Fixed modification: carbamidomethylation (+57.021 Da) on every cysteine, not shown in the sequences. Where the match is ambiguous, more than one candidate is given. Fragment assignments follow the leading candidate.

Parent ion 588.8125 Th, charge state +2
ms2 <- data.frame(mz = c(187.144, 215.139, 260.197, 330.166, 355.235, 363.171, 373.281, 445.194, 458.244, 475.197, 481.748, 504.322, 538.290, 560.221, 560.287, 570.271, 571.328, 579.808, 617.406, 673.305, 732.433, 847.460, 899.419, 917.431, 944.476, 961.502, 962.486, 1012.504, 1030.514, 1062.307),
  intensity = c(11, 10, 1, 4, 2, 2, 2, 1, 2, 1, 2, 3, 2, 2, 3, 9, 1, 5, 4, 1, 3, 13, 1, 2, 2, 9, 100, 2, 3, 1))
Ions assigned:
260.197 → y2 +IK
732.433 → y6
847.460 → y7 +D
962.486 → y8 +D
481.748 → y8^2
215.139 → b2 +LT
330.166 → b3 +D
445.194 → b4 +D
917.431 → b8
1030.514 → b9 +I
944.476 → y8-H2O
899.419 → b8-H2O
1012.504 → b9-H2O
187.144 → a2
579.808 → precursor-H2O^2
Leading candidate: LTDDIIN(deam)MIK (80%); alternatively LTDDIN(deam)IMIK (10%)

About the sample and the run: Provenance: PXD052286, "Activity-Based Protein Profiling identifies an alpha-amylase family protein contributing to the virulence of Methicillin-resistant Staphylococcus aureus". Sample: Staphylococcus aureus. The proteins had been digested by trypsin. Instrument: LTQ Orbitrap, CID.